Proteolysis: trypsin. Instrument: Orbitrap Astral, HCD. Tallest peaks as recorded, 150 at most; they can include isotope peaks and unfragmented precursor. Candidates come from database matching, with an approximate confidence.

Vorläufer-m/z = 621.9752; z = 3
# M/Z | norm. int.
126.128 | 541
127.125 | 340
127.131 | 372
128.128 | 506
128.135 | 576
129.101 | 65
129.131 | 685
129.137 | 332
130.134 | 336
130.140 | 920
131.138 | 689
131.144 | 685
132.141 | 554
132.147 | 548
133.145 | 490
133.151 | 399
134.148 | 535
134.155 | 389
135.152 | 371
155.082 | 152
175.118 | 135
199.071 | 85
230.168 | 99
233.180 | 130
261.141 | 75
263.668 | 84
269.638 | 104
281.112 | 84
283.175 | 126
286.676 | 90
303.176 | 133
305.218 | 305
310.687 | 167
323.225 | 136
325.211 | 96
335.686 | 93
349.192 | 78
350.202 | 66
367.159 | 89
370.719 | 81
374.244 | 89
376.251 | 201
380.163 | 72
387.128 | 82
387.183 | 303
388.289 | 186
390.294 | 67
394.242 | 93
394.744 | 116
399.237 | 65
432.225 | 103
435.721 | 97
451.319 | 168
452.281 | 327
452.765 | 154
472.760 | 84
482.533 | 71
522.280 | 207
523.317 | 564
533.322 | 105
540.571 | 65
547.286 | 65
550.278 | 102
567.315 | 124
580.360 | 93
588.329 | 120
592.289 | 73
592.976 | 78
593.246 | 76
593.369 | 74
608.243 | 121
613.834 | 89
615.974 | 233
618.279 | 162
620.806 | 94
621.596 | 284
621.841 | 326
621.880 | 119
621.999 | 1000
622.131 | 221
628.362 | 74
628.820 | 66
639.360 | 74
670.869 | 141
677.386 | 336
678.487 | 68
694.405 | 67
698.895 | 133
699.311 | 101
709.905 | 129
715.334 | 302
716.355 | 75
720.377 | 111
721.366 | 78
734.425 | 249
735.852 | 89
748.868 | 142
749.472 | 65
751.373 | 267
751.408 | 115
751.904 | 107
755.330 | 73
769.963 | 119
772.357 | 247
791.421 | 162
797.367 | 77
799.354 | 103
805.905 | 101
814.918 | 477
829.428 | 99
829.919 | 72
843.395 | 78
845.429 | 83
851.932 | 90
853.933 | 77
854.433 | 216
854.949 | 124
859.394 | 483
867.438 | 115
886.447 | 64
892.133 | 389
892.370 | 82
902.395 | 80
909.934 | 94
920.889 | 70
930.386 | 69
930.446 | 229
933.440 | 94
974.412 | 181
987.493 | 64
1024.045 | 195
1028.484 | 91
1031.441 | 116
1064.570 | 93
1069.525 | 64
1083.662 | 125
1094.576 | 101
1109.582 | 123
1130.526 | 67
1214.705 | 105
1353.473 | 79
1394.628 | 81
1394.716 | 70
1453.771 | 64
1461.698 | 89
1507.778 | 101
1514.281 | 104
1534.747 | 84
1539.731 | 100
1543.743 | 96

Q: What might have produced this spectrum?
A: [+304.2071]-FAPGGVGDSGPGEEQR 0.99

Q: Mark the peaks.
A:
reporter ion 130.140
reporter ion 131.138
reporter ion 131.144
reporter ion 129.131
reporter ion 128.135
b2 523.317
reporter ion 132.141
reporter ion 132.147
reporter ion 126.128
reporter ion 134.148
reporter ion 128.128
reporter ion 133.145
y8 859.394
reporter ion 133.151
reporter ion 134.155
reporter ion 127.131
reporter ion 135.152
reporter ion 127.125
reporter ion 130.134
b4 677.386
reporter ion 129.137
b1 452.281
y6 715.334
b5 734.425
y7 772.357
precursor-H2O+++ 615.974
y9 974.412
y5 618.279
y1 175.118
y2 303.176
y10 1031.441
y3 432.225
b14-H2O 1543.743
y15-H2O 1394.628
y7-NH3 755.330